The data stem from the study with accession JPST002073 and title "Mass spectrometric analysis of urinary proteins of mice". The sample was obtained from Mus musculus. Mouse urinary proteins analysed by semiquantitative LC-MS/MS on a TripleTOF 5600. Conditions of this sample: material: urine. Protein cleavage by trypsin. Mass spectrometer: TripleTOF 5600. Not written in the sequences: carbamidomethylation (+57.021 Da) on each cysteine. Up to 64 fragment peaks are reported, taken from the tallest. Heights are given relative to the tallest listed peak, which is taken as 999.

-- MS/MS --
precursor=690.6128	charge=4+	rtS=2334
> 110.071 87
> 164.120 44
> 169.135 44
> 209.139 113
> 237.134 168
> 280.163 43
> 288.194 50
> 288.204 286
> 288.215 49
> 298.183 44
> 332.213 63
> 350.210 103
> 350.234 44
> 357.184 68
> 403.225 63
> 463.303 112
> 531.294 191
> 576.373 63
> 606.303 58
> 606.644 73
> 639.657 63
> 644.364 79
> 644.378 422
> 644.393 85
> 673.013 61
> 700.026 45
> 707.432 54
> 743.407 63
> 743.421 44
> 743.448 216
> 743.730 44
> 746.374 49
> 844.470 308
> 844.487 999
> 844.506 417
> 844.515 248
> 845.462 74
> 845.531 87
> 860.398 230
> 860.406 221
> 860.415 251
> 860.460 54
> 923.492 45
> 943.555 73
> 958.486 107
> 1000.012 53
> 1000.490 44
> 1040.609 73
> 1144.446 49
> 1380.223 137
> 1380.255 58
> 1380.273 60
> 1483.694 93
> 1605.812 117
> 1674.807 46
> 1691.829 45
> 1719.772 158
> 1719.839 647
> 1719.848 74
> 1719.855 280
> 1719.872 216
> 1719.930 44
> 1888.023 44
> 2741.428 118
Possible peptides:
1. HVIIIMTDGLHNM[Oxidation]GGNPVTVIQDIR, 95%
Formula: C119H199N35O36S2
Calculated mass: 2758.4258 Da
Precursor error: -1.4 ppm
Matched intensity: 54%
Bonds covered: 14 of 24
Residues whose order the peaks leave open: H1-V2, I5-M6, T7-D8, G9-M13, I24-R25
Annotated peaks: 288.204 y2 | 403.225 y3 | 531.294 y4 | 644.378 y5 | 743.448 y6 | 844.487 y7 | 943.555 y8 | 1040.609 y9 | 237.134 b2 | 463.303 b4 | 707.432 b6 | 923.492 b8 | 746.374 b13++ | 1605.812 b15 | 1719.839 b16 | 860.415 b16++ | 606.303 b17+++ | 958.486 b18++ | 673.013 b19+++ | 743.730 b21+++ | 332.213 b3-H2O | 1000.012 b19-H2O++ | 1000.490 b19-NH3++ | 209.139 a2 | 1380.223 prec++ | 110.071 imm. H